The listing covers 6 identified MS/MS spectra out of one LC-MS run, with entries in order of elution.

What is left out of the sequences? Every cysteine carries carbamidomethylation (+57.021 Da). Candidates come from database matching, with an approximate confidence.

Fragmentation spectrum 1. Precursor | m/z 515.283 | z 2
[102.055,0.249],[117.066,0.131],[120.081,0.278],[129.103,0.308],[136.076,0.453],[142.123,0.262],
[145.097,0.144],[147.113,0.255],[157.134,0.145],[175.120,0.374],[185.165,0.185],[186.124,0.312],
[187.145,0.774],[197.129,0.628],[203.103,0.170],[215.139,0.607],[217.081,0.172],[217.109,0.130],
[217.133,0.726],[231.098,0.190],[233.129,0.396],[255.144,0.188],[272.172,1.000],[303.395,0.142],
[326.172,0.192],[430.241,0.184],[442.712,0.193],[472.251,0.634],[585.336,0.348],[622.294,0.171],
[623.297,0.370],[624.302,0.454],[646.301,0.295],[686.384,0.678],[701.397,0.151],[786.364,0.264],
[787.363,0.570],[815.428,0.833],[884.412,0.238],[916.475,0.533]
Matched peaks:
ion	m/z
y1 +R	175.120
y2 +P	272.172
y4 +AE	472.251
y5 +I	585.336
y6 +T	686.384
y7 +E	815.428
y8 +T	916.475
b2 +IT	215.139
y2-17	255.144
b2-18	197.129
b3-18	326.172
a2	187.145
internal TE-28	203.103
internal TE	231.098
E immonium	102.055
Assignment: ITETIAEPR [0.99]
Modified residues: none
Neutral mass: 1028.551 Da

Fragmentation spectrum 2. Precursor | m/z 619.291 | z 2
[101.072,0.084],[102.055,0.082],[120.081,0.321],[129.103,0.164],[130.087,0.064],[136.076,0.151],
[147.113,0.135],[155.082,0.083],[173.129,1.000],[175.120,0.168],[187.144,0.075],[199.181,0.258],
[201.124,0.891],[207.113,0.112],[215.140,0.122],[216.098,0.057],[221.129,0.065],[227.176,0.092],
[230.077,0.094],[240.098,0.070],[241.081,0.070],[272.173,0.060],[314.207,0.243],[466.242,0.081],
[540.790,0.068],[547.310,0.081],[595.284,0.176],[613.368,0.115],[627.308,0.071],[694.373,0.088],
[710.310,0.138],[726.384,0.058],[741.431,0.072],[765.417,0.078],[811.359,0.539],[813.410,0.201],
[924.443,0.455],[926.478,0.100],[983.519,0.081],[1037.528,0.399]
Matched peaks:
ion	m/z
y1 +K	147.113
y5	547.310
y6 +F	694.373
y7 +A	765.417
b2 +DN	230.077
y1-18	129.103
y1-17	130.087
E immonium	102.055
F immonium	120.081
Assignment: DNNEAFATLDK [0.90]
Modified residues: none
Neutral mass: 1236.567 Da

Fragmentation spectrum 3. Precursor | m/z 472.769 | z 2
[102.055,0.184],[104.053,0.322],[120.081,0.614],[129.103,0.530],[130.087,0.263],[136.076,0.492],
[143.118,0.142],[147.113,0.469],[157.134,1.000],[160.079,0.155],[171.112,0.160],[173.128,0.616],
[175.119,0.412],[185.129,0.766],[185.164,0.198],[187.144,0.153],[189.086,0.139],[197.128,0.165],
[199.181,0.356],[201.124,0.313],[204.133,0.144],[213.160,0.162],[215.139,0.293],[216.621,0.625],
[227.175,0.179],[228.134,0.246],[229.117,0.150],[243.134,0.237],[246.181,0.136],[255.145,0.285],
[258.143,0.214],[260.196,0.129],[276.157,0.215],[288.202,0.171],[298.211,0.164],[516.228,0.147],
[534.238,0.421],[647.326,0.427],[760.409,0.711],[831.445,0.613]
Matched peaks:
ion	m/z
y1 +K	147.113
y2 +E	276.157
y4 +EE	534.238
y5 +L	647.326
y6 +L	760.409
y7 +A	831.445
b2 +LA	185.129
b3 +L	298.211
y1-18	129.103
y1-17	130.087
y2-18	258.143
y4-18	516.228
a2	157.134
internal LL-28	199.181
internal LE-28	215.139
internal LL	227.175
internal LE	243.134
E immonium	102.055
Assignment: LALLEEEK [0.99]
Modified residues: none
Neutral mass: 943.523 Da

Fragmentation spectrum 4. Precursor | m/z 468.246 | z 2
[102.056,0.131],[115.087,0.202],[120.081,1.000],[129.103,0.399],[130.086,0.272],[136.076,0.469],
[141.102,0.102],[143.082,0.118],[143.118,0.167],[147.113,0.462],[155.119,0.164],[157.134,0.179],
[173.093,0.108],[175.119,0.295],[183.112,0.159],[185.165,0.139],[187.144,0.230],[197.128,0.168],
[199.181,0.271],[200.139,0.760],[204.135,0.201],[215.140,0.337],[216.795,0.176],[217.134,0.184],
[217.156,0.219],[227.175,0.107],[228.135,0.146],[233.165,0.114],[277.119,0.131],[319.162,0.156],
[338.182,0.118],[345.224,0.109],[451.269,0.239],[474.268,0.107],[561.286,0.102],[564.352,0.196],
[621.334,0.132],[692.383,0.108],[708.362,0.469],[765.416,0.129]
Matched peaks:
ion	m/z
y1 +K	147.113
y2 +G	204.135
y3 +D	319.162
y5 +EI	561.286
y6 +F	708.362
b2 +NI	228.135
y1-18	129.103
y1-17	130.086
a2	200.139
E immonium	102.056
F immonium	120.081
Assignment: NIFEIDGK [0.98]
Modified residues: none
Neutral mass: 934.477 Da

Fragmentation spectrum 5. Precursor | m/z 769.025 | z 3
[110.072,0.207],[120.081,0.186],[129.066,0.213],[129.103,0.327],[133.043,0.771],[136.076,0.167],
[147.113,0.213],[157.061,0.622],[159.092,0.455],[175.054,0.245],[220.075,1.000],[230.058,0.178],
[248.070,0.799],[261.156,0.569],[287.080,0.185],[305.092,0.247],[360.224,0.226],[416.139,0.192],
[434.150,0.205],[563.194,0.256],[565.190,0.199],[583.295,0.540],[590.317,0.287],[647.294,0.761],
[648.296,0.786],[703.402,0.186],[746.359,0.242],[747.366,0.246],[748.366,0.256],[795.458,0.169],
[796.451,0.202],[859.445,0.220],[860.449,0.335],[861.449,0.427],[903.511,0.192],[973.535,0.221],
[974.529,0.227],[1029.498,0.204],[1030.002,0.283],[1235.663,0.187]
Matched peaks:
ion	m/z
y1 +K	147.113
y2 +N	261.156
y3 +V	360.224
y5 +TE	590.317
y6 +L	703.402
y8 +SL	903.511
y11 +GFQ	1235.663
b2 +CS	248.070
b3 +G	305.092
y1-18	129.103
b2-18	230.058
b3-18	287.080
a1	133.043
a2	220.075
H immonium	110.072
F immonium	120.081
Assignment: CSGNGGGDVHQGFQSLLTEVNK isolated at M+1 [0.90]
Modified residues: only the fixed ones
Neutral mass: 2304.053 Da (M+1 peak)
Looks chimeric with: CSWEILVPNM[Oxidation]NR [z=2] - b3 434.150, b4 563.194, y5 647.294, y6 746.359, y7 859.445

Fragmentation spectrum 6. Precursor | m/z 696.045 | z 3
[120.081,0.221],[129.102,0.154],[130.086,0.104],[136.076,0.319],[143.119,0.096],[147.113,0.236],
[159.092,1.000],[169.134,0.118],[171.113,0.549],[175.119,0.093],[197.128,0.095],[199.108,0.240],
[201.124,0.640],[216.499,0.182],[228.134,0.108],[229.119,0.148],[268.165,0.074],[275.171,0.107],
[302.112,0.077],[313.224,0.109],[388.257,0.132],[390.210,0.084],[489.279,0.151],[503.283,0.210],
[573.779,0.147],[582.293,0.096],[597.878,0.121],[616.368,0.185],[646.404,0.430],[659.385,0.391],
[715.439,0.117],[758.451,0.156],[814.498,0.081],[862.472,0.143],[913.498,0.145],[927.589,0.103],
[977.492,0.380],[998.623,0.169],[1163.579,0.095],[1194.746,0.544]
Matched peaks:
ion	m/z
y1 +R	175.119
y3 +TN	390.210
y4 +V	489.279
y6 +GI	659.385
y7 +V	758.451
b2 +IG	171.113
b3 +G	228.134
b10-18	977.492
a2	143.119
internal GIP	268.165
Y immonium	136.076
Assignment: IGGIPVVDDEGYLVGIVTNR [0.90]
Modified residues: none
Neutral mass: 2085.113 Da

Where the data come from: Enzymatic digestion was performed using trypsin. Peptides were fragmented with HCD.